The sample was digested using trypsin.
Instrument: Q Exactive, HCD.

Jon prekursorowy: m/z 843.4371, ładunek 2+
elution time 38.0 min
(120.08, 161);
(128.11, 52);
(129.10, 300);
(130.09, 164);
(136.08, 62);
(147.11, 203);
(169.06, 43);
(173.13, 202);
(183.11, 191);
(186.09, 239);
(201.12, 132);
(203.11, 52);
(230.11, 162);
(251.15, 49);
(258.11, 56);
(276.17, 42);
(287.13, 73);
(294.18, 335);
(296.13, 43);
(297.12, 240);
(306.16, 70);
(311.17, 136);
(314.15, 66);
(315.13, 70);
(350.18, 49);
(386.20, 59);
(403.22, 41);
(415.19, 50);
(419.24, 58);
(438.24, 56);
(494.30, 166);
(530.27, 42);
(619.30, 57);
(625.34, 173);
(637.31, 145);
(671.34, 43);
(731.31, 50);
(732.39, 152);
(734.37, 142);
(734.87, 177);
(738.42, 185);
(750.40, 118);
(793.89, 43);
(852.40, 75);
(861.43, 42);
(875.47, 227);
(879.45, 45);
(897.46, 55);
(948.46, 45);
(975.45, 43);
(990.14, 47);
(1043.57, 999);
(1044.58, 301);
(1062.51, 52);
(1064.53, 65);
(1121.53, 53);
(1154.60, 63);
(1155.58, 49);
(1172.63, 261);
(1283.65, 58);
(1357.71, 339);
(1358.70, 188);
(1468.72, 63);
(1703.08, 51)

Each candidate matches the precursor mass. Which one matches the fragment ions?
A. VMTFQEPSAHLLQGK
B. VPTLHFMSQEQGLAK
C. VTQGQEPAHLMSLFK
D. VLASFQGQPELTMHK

Candidate C: VTQGQEPAHLMSLFK.

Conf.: 0.99
Interpreted peaks: [(147.11, "y1+"), (294.18, "y2+"), (494.30, "y4+"), (625.34, "y5+"), (738.42, "y6+"), (875.47, "y7+"), (438.24, "y7++"), (1043.57, "y9+"), (1172.63, "y10+"), (1357.71, "y12+"), (793.89, "y14++"), (201.12, "b2+"), (386.20, "b4+"), (948.46, "b9+"), (129.10, "y1-H2O+"), (130.09, "y1-NH3+"), (276.17, "y2-H2O+"), (1154.60, "y10-H2O+"), (1155.58, "y10-NH3+"), (1283.65, "y11-NH3+"), (1468.72, "y13-NH3+"), (734.37, "y13-H2O++"), (734.87, "y13-NH3++"), (183.11, "b2-H2O+"), (311.17, "b3-H2O+"), (173.13, "a2+"), (186.09, "int(QG)"), (230.11, "int(TQ)"), (251.15, "int(HL)"), (258.11, "int(QE)"), (287.13, "int(TQG)"), (297.12, "int(GQE-H2O)"), (306.16, "int(PAH)"), (314.15, "int(QGQ)"), (315.13, "int(GQE)"), (415.19, "int(TQGQ)"), (419.24, "int(PAHL)"), (637.31, "int(PAHLMS)"), (120.08, "imm F")]